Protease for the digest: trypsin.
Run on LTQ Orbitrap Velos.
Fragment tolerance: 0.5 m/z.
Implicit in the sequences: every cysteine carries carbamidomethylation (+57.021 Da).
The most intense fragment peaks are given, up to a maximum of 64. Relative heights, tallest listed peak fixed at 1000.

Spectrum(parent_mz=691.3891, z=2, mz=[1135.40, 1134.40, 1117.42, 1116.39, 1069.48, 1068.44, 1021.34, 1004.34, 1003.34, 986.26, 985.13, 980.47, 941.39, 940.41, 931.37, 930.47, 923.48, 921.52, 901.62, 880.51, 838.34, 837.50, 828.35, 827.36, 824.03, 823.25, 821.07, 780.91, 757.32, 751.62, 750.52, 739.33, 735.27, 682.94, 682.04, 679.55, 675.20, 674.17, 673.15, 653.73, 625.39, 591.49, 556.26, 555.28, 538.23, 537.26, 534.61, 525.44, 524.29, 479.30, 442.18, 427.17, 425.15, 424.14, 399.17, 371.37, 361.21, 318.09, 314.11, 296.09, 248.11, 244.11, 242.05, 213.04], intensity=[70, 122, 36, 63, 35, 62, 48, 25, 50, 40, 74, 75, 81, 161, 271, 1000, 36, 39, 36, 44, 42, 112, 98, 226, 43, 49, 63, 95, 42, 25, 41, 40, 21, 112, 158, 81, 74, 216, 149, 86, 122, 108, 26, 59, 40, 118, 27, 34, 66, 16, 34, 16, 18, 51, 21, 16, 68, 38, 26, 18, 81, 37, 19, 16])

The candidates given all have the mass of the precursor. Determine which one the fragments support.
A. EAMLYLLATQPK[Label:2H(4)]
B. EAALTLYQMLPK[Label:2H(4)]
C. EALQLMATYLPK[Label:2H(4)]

C: EALQLMATYLPK[Label:2H(4)].

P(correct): 0.99
Fragment ions: 248.11 = y2, 361.21 = y3, 524.29 = y4, 625.39 = y5, 827.36 = y7, 940.41 = y8, 591.49 = y10++, 314.11 = b3, 442.18 = b4, 555.28 = b5, 757.32 = b7, 1021.34 = b9, 1134.40 = b10, 923.48 = y8-NH3, 296.09 = b3-H2O, 424.14 = b4-H2O, 537.26 = b5-H2O, 739.33 = b7-H2O, 1003.34 = b9-H2O, 556.26 = b5 iso1, 828.35 = y7 iso1, 941.39 = y8 iso1, 1135.40 = b10 iso1